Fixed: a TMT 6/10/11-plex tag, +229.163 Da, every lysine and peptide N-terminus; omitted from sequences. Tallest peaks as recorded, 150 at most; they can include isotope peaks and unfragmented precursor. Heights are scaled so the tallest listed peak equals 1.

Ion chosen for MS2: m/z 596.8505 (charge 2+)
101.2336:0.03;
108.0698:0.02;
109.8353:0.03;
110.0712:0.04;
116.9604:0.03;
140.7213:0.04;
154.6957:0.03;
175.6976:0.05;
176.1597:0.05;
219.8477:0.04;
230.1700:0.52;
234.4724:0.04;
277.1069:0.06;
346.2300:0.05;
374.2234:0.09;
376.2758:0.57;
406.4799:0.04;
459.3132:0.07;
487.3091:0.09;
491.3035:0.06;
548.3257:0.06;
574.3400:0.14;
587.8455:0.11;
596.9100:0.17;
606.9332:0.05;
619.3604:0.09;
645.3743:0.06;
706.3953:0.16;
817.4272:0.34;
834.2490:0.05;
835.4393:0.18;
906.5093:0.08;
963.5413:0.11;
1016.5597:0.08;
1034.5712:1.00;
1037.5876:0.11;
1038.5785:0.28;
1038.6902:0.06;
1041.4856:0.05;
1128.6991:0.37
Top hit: GSLSAGDK (confidence 99%)
Formula: C45[13C]8H91N11[15N]2O17
Explained intensity: 45%
Bond coverage: 7 of 7
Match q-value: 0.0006
Protein: Prostacyclin synthase (PTGIS, A0A8I3PJM8)
Protein's organism: Canis lupus
Observed mass: 1191.686 Da
Order not fixed by the main ion series: none
Assigned peaks: 230.17 = tag ion | 346.23 = a2 | 374.22 = b2 | 376.28 = y1 | 459.31 = a3 | 487.31 = b3 | 491.30 = y2 | 548.33 = y3 | 574.34 = b4 | 587.85 = p-H2O++ | 619.36 = y4 | 645.37 = b5 | 706.40 = y5 | 817.43 = b7 | 906.51 = y7

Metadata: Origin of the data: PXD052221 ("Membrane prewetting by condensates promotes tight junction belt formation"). The sample was obtained from Canis lupus familiaris. Recorded for this sample: strain: MDCK-II. Cleavage enzyme: trypsin. Measurements were performed with Orbitrap Fusion Lumos as the instrument.